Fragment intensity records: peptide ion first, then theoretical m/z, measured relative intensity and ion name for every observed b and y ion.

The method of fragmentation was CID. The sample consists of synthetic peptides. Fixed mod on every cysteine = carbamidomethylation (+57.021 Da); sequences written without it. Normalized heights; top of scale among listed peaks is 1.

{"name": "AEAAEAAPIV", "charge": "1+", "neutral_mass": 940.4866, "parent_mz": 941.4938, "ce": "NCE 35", "moz": [614.278, 824.415, 543.241, 343.161, 399.260, 272.124, 711.331, 328.223, 470.297, 472.204, 599.340], "h": [1.000, 0.320, 0.120, 0.050, 0.050, 0.040, 0.040, 0.030, 0.030, 0.030, 0.030], "annotation": ["b7", "b9", "b6", "b4", "y4", "b3", "b8", "y3", "y5", "b5", "y6"]}

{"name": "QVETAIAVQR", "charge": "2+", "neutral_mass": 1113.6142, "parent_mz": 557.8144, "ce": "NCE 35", "moz": [473.283, 586.367, 493.785, 887.495, 402.246, 303.178, 657.404, 758.452, 529.262, 228.134, 642.346, 357.177, 458.225, 713.383, 175.119, 444.251, 812.451, 940.510, 379.730], "h": [1.000, 0.600, 0.440, 0.350, 0.280, 0.210, 0.210, 0.200, 0.100, 0.080, 0.070, 0.050, 0.050, 0.050, 0.030, 0.030, 0.030, 0.030, 0.010], "annotation": ["y4", "y5", "y9^2", "y8", "y3", "y2", "y6", "y7", "b5", "b2", "b6", "b3", "b4", "b7", "y1", "y8^2", "b8", "b9", "y7^2"]}

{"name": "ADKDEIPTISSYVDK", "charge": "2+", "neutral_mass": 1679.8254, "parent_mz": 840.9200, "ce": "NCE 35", "moz": [1009.520, 672.320, 747.888, 698.336, 1122.604, 430.193, 983.504, 1366.674, 559.236, 1251.647, 811.420, 611.304, 805.401, 1534.727, 524.271, 769.373, 912.467, 1419.700, 315.166, 626.327, 1070.536, 1320.632], "h": [1.000, 0.460, 0.170, 0.130, 0.110, 0.070, 0.070, 0.070, 0.060, 0.050, 0.040, 0.030, 0.030, 0.030, 0.020, 0.020, 0.020, 0.020, 0.010, 0.010, 0.010, 0.010], "annotation": ["y9", "b6", "y13^2", "y6", "y10", "b4", "b9", "y12", "b5", "y11", "y7", "y5", "y14^2", "b14", "y4", "b7", "y8", "b13", "b3", "y11^2", "b10", "b12"]}

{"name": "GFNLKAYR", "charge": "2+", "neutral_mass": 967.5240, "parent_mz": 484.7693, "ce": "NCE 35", "moz": [537.314, 409.219, 382.724, 319.140, 650.398, 764.441, 456.259, 338.182, 432.224, 205.097, 175.119, 794.420, 325.703, 631.356], "h": [1.000, 0.540, 0.530, 0.310, 0.270, 0.230, 0.110, 0.100, 0.100, 0.090, 0.060, 0.050, 0.040, 0.040], "annotation": ["y4", "y3", "y6^2", "b3", "y5", "y6", "y7^2", "y2", "b4", "b2", "y1", "b7", "y5^2", "b6"]}